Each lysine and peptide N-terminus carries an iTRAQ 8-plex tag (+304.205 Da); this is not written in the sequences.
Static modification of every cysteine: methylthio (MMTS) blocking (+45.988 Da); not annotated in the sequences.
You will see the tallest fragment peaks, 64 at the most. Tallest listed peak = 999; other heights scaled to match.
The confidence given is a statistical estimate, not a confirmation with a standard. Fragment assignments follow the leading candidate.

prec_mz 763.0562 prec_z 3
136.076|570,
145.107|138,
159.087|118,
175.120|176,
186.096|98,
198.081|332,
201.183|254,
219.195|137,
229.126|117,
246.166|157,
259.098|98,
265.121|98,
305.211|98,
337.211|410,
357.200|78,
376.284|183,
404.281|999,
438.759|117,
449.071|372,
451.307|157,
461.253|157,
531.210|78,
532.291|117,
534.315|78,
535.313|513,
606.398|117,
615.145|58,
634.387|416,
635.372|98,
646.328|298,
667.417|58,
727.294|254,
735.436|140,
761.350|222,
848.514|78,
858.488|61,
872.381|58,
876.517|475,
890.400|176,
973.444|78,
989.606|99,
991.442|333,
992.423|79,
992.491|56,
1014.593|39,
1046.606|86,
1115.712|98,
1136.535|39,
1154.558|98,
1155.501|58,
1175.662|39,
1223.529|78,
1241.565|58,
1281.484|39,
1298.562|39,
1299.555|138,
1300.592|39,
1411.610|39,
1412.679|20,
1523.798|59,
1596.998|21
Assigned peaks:
y_1 175.120
y_4 461.253
y_5 532.291
y_6 646.328
y_7 761.350
y_8 890.400
y_9 991.442
y_12 1298.562
b_1 404.281
b_2 535.313
b_3 634.387
b_5 876.517
b_6 989.606
b_7 1046.606
y_2-NH3 229.126
y_8-H2O 872.381
y_9-H2O 973.444
y_11-H2O 1223.529
a_1 376.284
a_3 606.398
int. YT 265.121
Imm-Y 136.076
whole tag 305.211
Putative peptide: VMVELLGSYTEDNASQAR
Chance of being right: 99%
Modified residues: only the fixed ones
Formula: C90[13C]7H159N26[15N]O34S
Bonds covered: 13 of 17
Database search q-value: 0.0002
Protein match: Eukaryotic translation initiation factor 3 subunit M (EIF3M, Q7L2H7)
Taxon: Homo sapiens
Residues whose order the peaks leave open: E4-L5, S8-Y9, S15-A17

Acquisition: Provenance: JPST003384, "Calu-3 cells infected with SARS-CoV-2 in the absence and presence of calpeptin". Sample species: Homo sapiens. Conditions of this sample: strain: Calu-3; material: cells. The protease here was trypsin. Measurements were performed with TripleTOF 5600 as the instrument.